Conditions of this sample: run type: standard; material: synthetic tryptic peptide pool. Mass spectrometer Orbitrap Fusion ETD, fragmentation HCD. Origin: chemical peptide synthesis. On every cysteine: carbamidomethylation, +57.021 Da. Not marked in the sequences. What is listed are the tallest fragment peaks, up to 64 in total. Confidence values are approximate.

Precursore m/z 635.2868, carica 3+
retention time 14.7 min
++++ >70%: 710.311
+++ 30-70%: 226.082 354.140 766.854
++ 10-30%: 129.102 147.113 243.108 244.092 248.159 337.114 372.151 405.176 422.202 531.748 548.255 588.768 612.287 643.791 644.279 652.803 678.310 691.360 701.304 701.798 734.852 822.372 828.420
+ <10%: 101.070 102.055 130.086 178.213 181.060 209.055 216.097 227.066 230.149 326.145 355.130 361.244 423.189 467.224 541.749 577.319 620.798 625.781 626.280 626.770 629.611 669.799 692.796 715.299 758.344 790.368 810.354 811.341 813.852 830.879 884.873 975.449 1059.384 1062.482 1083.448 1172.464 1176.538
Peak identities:
147.113  y1 +K
248.159  y2 +T
361.244  y3 +I
577.319  y5 +SE
691.360  y6 +N
828.420  y7 +H
975.449  y8 +M(+15.99)
1062.482  y9 +S
531.748  y9++
1176.538  y10 +N
588.768  y10++
652.803  y11++ +Q
710.311  y12++ +D
766.854  y13++ +I
830.879  y14++ +Q
244.092  b2 +EN
372.151  b3 +Q
129.102  y1-H2O
130.086  y1-NH3
230.149  y2-H2O
620.798  y11-CH4SO++
643.791  y11-H2O++
644.279  y11-NH3++
678.310  y12-CH4SO++
701.304  y12-H2O++
701.798  y12-NH3++
734.852  y13-CH4SO++
758.344  y13-NH3++
822.372  y14-NH3++
226.082  b2-H2O
227.066  b2-NH3
354.140  b3-H2O
467.224  b4-H2O
102.055  a1
216.097  a2
629.611  precursor-NH3+++
243.108  internal NQ
101.070  imm(Q)
Ranking: {"ENQIDQNSM(+15.99)HNSEITK": "very strong"}
Molecular formula: C75H122N24O32S
Error: +0.4 ppm
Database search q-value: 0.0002
Neutral mass: 1902.839 Da
Residues whose order the peaks leave open: E1-N2, S12-E13